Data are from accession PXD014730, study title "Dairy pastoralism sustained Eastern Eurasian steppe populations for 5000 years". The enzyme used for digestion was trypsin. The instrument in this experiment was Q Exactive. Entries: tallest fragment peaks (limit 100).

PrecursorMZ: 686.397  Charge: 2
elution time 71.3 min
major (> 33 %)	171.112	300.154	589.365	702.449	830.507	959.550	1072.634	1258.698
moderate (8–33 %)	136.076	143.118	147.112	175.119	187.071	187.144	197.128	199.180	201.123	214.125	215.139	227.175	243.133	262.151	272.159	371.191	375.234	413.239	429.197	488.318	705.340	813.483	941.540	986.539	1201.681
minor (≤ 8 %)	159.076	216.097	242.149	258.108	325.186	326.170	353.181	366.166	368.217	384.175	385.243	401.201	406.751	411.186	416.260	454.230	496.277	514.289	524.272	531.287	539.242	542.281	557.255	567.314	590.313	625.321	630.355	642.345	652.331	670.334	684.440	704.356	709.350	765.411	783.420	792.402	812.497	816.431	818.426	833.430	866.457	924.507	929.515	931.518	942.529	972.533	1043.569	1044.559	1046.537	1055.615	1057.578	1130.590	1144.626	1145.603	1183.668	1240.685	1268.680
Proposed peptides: {"IGELEQLTIISR": "99%"}
Molecular formula: C60H106N16O20
Calculated monoisotopic mass: 1370.7769 Da
Backbone bonds with an ion: 11 of 11
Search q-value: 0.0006
Neutral mass: 1370.779 Da
Residues whose order the peaks leave open: none
Assignments:
- y8, 959.55
- y7, 830.51
- b3, 300.15
- y5, 589.37
- y6, 702.45
- y9, 1072.63
- y11, 1258.70
- b2, 171.11
- int. LT, 215.14
- y1, 175.12
- y3, 375.23
- int. EL, 243.13
- int. II-CO, 199.18
- y4, 488.32
- int. GE, 187.07
- y2, 262.15
- int. LT-CO, 187.14
- int. LT-H2O, 197.13
- y7-NH3, 813.48
- int. II, 227.18
- int. IS, 201.12
- a3, 272.16
- a2, 143.12
- int. GELE, 429.20
- y8-H2O, 941.54
- y10, 1201.68
- int. LEQ, 371.19
- b4, 413.24
- y8-NH3, 942.53
- a4, 385.24
- int. GE-CO, 159.08
- int. QL, 242.15
- y7-H2O, 812.50
- int. EQ, 258.11
- b6, 670.33
- b5-H2O, 524.27
- y11-H2O, 1240.69
- int. LEQ-H2O, 353.18
- b5, 542.28
- b8-H2O, 866.46
- y7-H2O++, 406.75
- y6-H2O, 684.44
- a5, 514.29
- a6, 642.35
- y10-H2O, 1183.67
- b7-H2O, 765.41
- b6-H2O, 652.33
- y9-NH3, 1055.62
- b7, 783.42